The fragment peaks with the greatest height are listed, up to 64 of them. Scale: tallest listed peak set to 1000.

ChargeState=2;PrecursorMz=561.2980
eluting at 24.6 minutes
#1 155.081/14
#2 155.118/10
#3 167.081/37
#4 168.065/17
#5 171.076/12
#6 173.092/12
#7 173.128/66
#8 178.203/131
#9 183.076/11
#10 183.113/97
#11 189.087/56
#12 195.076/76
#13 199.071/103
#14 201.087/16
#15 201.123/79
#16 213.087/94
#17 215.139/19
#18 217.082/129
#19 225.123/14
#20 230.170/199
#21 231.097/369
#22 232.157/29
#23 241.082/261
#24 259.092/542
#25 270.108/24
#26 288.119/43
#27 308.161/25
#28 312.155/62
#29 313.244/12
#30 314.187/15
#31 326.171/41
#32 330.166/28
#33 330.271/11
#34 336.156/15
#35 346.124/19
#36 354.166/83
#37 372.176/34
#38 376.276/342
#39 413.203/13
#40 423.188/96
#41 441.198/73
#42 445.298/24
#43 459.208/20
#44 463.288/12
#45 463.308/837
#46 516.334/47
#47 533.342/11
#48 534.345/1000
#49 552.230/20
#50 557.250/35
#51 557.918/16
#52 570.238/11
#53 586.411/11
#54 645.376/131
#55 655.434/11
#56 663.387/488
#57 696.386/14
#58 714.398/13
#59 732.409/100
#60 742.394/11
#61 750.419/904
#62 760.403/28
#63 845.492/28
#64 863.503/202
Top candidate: EELSEASK(+229.16) (0.99)
Modified residues: a TMT 6/10/11-plex tag on K8; Formula: C44[13C]4H81N10[15N]O19; Monoisotopic mass: 1120.5815 Da; Precursor mass error: -0.0 ppm; Intensity explained: 88%; Cleavages seen: 6 of 7; Species: Mus musculus; Precursor neutral mass: 1120.581 Da; Residues whose order the peaks leave open: none
Ion assignments: {"y1": 376.276, "y2": 463.308, "y3": 534.345, "y4": 663.387, "y5": 750.419, "y6": 863.503, "b2": 259.092, "b3": 372.176, "b4": 459.208, "y2-H2O": 445.298, "y3-H2O": 516.334, "y4-H2O": 645.376, "y5-H2O": 732.409, "y6-H2O": 845.492, "b2-H2O": 241.082, "b3-H2O": 354.166, "b4-H2O": 441.198, "b5-H2O": 570.238, "a2": 231.097, "int. EA-CO": 173.092, "int. LS-CO": 173.128, "int. EA-H2O": 183.076, "int. LS-H2O": 183.113, "int. SE-CO": 189.087, "int. SE-H2O": 199.071, "int. EA": 201.087, "int. LS": 201.123, "int. SE": 217.082, "int. SEA-H2O": 270.108, "int. SEA": 288.119, "int. ELS-H2O": 312.155, "int. ELS": 330.166, "tag ion": 230.170}

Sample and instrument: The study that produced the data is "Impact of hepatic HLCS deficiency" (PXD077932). Species sampled: Mus musculus. Experimental condition: run type: fraction series; material: liver; genotype: Hlcs floxed; time: 24 h fasted; tmt mix: eGFP-injected control and iCre-injected Hlcs liver knockout; fraction: 23. Digestion of the proteins employed trypsin. Precursors were fragmented using HCD; instrument: Orbitrap Fusion Lumos.